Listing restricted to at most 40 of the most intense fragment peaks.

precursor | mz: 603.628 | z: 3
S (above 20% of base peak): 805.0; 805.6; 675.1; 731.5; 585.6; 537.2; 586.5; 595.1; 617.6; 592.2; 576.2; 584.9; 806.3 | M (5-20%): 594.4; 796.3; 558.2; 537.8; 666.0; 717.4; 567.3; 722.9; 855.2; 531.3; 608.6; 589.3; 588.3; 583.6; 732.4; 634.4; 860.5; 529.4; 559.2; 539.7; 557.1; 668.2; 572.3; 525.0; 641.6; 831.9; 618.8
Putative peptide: VTFLDTPGHEAFTAM[Oxidation]R (90%)
Molecular formula: C80H121N21O25S; Matched intensity: 34%; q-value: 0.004; Source protein: Translation initiation factor IF-2 (infB, A0A1M6CDV7); Location: 561-576; Species: Butyrivibrio fibrisolvens
Peak identities: 576.2: b(5) | 584.9: b(11)^2 | 617.6: y(11)^2 | 675.1: y(12)^2 | 731.5: y(13)^2 | 805.0: y(14)^2

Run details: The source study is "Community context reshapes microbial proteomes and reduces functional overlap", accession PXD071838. Peptides were produced with trypsin as the protease. Dissociation method: CID. Fragment tolerance: 0.5 m/z.